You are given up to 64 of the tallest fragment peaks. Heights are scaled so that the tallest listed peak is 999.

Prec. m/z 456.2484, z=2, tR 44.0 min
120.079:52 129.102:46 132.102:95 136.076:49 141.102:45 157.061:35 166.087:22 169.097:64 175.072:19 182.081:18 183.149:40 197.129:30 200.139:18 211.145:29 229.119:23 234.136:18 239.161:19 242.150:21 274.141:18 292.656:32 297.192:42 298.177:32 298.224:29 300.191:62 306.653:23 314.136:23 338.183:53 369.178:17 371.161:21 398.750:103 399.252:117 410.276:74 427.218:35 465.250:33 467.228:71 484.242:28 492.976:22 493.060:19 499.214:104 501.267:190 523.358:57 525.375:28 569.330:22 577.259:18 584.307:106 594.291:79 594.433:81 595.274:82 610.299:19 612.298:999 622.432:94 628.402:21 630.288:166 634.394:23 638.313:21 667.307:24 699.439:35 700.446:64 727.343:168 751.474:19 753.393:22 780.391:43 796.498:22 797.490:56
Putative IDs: {"LPSEGQPAL": "98%"}
Mods: none | Molecular formula: C40H66N10O14 | Error: +6.8 ppm | Bond coverage: 6 of 8 | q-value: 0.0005 | Precursor neutral mass: 910.482 Da | Order taken from the database: L1-P2, P7-A8
Fragment ions:
y1: 132.102
a2: 183.149
b2: 211.145
b3: 298.177
y3: 300.191
internal-PSE: 314.136
b4: 427.218
b5: 484.242
internal-PSEGQ: 499.214
a6: 584.307
b6-18: 594.291
b6-17: 595.274
b6: 612.298
b8: 780.391

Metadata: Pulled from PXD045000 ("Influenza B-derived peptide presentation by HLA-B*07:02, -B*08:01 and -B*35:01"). The sample under study is from Homo sapiens. Sample conditions: strain: C1R.B*35:01; material: B-lymphoblastoid cells; genotype: transfected with HLA-B*35:01; treatment: uninfected; extract: HLA class I peptides immunopurified with W6/32 antibody; fraction: pool 4. Sample preparation did not include digestion with a protease. The instrument in this experiment was Q Exactive.